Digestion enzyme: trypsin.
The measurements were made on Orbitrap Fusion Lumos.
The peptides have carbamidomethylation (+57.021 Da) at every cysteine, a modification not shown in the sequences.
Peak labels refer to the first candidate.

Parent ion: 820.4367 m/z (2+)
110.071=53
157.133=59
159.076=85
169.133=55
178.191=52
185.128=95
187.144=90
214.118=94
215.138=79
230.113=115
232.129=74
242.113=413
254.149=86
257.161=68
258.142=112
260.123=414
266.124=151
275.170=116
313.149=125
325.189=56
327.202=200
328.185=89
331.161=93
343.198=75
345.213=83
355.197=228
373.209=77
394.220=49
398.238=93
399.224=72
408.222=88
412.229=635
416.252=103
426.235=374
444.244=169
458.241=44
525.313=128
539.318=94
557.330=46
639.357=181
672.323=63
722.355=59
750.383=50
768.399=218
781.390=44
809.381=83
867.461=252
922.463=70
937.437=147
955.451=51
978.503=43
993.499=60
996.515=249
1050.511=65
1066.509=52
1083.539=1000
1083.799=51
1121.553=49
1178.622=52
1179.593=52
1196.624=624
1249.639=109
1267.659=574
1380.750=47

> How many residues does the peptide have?
Number of residues: 15.

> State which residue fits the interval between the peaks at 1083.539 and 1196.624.
The gap amounts to 113.085; the matching residue is leucine or isoleucine (L/I) at residue mass 113.084.

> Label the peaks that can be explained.
y2+ = 275.170; y3+ = 412.229; y4+ = 525.313; y5+ = 639.357; y6+ = 768.399; y7+ = 867.461; y8+ = 996.515; y9+ = 1083.539; y10+ = 1196.624; y11+ = 1267.659; y12+ = 1380.750; b2+ = 159.076; b3+ = 260.123; b4+ = 373.209; b5+ = 444.244; b6+ = 557.330; y2-H2O+ = 257.161; y2-NH3+ = 258.142; y3-H2O+ = 394.220; y6-H2O+ = 750.383; y8-H2O+ = 978.503; y9-NH3+ = 1066.509; y10-H2O+ = 1178.622; y10-NH3+ = 1179.593; y11-H2O+ = 1249.639; b3-H2O+ = 242.113; b4-H2O+ = 355.197; b5-H2O+ = 426.235; b6-H2O+ = 539.318; a3+ = 232.129; a4+ = 345.213; a5+ = 416.252; internal IA-CO = 157.133; internal IA = 185.128; internal TI-CO = 187.144; internal TI = 215.138; internal HQ = 266.124; internal GTIA = 343.198; imm H = 110.071

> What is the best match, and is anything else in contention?
TGTIALSEVENIHQK (prob. 99%)

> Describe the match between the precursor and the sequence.
Error +0.7 ppm vs. calculated m/z 820.4361.

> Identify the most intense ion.
Assignment for m/z 1083.539: y9+, i.e. the last 9 residues (SEVENIHQK), charge 1+.

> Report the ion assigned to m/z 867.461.
At m/z 867.461 the ion is y7+, which denotes the last 7 residues (VENIHQK), charge 1+.

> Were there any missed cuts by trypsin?
Missed sites: 0.